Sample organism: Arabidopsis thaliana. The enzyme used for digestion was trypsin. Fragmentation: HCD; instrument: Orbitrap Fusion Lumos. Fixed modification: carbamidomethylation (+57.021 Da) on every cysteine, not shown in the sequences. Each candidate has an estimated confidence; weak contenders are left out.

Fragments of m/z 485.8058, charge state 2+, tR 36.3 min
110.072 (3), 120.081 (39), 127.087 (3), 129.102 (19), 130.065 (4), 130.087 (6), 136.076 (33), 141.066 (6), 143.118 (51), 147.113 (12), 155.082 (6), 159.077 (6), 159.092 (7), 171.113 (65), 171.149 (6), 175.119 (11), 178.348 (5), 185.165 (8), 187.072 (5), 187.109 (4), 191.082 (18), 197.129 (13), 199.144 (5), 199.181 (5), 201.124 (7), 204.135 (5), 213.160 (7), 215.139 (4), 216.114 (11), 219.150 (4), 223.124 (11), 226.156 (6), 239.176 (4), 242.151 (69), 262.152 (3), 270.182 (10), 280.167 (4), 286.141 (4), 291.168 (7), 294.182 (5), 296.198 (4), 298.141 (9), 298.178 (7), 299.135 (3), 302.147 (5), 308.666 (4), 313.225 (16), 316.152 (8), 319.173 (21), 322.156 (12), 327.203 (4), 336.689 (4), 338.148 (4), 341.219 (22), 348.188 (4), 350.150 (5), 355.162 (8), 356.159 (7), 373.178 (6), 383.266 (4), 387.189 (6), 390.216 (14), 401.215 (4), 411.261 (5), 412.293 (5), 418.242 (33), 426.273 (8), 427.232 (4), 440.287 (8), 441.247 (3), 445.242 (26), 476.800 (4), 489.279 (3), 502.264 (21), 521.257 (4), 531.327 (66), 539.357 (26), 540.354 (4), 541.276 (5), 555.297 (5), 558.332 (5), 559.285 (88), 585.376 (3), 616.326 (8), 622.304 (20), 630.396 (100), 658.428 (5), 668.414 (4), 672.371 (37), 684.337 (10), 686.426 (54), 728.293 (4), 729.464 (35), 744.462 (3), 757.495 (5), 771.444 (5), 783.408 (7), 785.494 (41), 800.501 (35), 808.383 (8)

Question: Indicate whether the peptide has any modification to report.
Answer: Modifications to report: none.

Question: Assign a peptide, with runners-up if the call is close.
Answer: GLAVVIVGSR 0.99

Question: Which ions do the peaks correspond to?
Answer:
143.118	a2
171.113	b2
175.119	y1
242.151	b3
262.152	y2
270.182	int AVV
302.147	y3-NH3
313.225	a4
319.173	y3
341.219	b4
383.266	int LAVV
401.215	y4-NH3
412.293	a5
418.242	y4
440.287	b5
476.800	p-H2O^2+
531.327	y5
630.396	y6
729.464	y7
800.501	y8

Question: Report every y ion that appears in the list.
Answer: y1, y2, y3, y4, y5, y6, y7 and y8.

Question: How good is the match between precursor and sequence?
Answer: The error is -0.1 ppm, given a calculated m/z of 485.8058.

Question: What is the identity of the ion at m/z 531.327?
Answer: The ion at m/z 531.327 is y5, corresponding to the last 5 residues (IVGSR), charge 1+.

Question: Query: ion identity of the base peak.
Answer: The ion y6 gives the peak at m/z 630.396; it corresponds to the last 6 residues (VIVGSR), charge 1+.